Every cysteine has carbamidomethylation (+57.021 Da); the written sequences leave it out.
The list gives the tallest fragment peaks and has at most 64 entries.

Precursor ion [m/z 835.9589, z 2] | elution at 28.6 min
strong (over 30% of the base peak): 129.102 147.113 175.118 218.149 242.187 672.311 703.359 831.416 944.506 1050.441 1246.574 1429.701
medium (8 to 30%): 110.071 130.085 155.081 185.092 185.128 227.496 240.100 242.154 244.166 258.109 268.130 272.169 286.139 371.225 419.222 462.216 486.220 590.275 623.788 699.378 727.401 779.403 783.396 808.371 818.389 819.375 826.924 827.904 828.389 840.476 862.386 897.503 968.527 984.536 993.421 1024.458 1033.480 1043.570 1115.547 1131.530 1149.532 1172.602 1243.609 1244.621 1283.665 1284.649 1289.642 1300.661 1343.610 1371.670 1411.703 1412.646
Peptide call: LKEQEVLQLQEDAK
ID confidence: fairly confident
Formula: C72H123N19O26 | Precursor error: +8.7 ppm | Protein match: Small ribosomal subunit protein mS26 (MRPS26, Q3SZ86) | Species: Bos taurus
What each peak is:
| m/z | ion |
|---|---|
| 129.102 | y1-H2O |
| 130.085 | y1-NH3 |
| 147.113 | y1 |
| 218.149 | y2 |
| 242.187 | b2 |
| 371.225 | b3 |
| 462.216 | y4 |
| 486.220 | internal-EQEV |
| 590.275 | y5 |
| 703.359 | y6 |
| 727.401 | b6 |
| 779.403 | y13++ |
| 831.416 | y7 |
| 840.476 | b7 |
| 944.506 | y8 |
| 968.527 | b8 |
| 1043.570 | y9 |
| 1172.602 | y10 |
| 1283.665 | y11-NH3 |
| 1300.661 | y11 |
| 1411.703 | y12-H2O |
| 1429.701 | y12 |

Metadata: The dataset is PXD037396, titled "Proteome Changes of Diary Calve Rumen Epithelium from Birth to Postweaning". The specimen is from Bos taurus. The sample: strain: Holstein; material: rumen epithelium. The digesting enzyme was trypsin. The peptide ions were fragmented by HCD; the mass spectrometer was Q Exactive HF.